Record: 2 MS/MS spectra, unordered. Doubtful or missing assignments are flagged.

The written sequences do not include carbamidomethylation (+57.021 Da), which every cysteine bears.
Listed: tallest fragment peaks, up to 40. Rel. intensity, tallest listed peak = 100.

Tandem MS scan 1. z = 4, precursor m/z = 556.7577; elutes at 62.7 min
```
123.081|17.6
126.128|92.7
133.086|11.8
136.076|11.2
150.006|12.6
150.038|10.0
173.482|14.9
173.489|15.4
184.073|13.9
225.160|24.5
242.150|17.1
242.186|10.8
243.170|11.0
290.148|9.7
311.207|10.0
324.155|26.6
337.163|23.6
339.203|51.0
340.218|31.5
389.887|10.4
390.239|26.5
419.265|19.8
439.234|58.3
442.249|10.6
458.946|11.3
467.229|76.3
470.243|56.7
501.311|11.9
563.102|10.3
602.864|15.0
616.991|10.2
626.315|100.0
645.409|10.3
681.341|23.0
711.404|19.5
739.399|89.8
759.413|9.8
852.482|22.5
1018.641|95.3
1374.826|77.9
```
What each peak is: no assignments
Peptide call: unassigned

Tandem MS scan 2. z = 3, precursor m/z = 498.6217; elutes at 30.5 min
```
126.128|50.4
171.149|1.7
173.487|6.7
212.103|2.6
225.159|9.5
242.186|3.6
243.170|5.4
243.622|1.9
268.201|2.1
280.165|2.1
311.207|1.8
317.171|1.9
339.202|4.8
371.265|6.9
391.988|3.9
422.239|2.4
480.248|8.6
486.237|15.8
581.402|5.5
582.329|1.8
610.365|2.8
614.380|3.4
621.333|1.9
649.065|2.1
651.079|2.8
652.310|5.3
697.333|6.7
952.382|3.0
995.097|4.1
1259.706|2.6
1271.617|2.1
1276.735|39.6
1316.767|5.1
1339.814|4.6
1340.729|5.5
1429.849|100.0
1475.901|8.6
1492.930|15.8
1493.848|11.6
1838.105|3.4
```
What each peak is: 1259.706 = b11+
Peptide call: LDLQYAKLLNSSK isolated at M+1
Conf.: 0.25
Alternative assignments: PHIIYRRSAPQR (0.20); none of these (0.55)
The evidence is split between these peptides.

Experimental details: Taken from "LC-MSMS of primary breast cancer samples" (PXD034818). The sample was obtained from Homo sapiens. The study characterized the MHC class I immunopeptidome of primary breast tumours from two subtypes, hormone-receptor positive and triple negative, to find tumour-specific and tumour-associated antigens for immunotherapy. Peptide identifications were made against personalized proteogenomic databases built from each tumour's RNA-Seq data. This deposit holds a subset of the tumours, several injected twice. Digestion: trypsin. The peptides were measured on Orbitrap Fusion.